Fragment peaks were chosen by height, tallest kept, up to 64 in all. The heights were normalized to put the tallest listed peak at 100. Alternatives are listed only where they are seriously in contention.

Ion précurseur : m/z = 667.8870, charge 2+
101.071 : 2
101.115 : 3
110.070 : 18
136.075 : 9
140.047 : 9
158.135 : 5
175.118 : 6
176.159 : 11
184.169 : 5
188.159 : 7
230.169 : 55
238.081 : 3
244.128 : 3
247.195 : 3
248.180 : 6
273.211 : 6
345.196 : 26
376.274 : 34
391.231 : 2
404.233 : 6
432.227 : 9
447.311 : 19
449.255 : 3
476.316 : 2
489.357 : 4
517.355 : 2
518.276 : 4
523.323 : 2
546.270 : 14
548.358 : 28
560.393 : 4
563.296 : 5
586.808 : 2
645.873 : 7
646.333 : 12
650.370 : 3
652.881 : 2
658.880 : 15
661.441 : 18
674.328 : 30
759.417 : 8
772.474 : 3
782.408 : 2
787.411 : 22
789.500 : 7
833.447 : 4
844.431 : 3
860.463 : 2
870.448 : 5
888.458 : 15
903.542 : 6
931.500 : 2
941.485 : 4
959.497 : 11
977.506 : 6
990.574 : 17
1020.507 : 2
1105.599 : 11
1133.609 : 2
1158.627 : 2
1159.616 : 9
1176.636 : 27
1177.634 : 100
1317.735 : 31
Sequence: [TMT6plex]-DSNQLTAK[TMT6plex] (0.99)
PTMs: a TMT 6/10/11-plex tag on the N-terminus and a TMT 6/10/11-plex tag on K8 | Precursor error: -1.0 ppm | Bonds covered: 7 of 7 | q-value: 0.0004
Peak identities:
101.071 → Q immonium
230.169 → cleaved tag
345.196 → b1
376.274 → y1
404.233 → a2
432.227 → b2
447.311 → y2
518.276 → a3
546.270 → b3
548.358 → y3
646.333 → a4
658.880 → parent-H2O^2
661.441 → y4
674.328 → b4
759.417 → a5
772.474 → y5-NH3
787.411 → b5
789.500 → y5
860.463 → a6
870.448 → b6-H2O
888.458 → b6
903.542 → y6
931.500 → a7
941.485 → b7-H2O
959.497 → b7
990.574 → y7

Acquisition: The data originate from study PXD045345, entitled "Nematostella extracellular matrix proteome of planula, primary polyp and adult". Sample origin: Nematostella vectensis. Conditions of this sample: material: decellularized mesoglea (extracellular matrix). Peptides were generated by digestion with trypsin. Measurements were performed with Q Exactive as the instrument.